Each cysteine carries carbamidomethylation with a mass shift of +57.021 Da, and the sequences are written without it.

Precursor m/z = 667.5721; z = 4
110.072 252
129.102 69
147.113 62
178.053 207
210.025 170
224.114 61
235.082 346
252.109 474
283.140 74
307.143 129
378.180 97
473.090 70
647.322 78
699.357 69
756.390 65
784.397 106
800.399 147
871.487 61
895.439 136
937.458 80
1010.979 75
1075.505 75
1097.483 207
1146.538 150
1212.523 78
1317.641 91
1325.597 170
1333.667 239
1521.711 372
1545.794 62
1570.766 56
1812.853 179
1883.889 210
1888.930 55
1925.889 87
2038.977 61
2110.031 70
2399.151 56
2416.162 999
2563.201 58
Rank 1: NHPGQIHAGYAPVLDCHTAHIACK
Assignment confidence: 98%
PTMs: only the fixed ones | Chemical formula: C115H175N37O33S2 | Precursor error: -0.1 ppm | Explained intensity: 78% | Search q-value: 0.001 | Termini: one end was not made by the enzyme | Order not fixed by the main ion series: N1-H2, P3-I6, G9-Y10, P12-V13, A19-I21
Peaks accounted for:
2416.16 y22
252.11 b2
1521.71 y13
235.08 b2-NH3
110.07 imm H
1883.89 y17
1097.48 y9
1812.85 y16
1325.60 y11
1146.54 b11
800.40 y7
307.14 y2
784.40 b7
378.18 y3
937.46 y8
647.32 b6
1212.52 y10
1010.98 y18++
1075.51 b10
283.14 internal-PGQ
129.10 y1-H2O
699.36 y6
756.39 a7
147.11 y1
224.11 a2
2399.15 y22-NH3
1570.77 b15

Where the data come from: The material is from Acanthamoeba castellanii str. Neff. Conditions of this sample: strain: Neff; material: purified mature cyst walls. Digest: trypsin.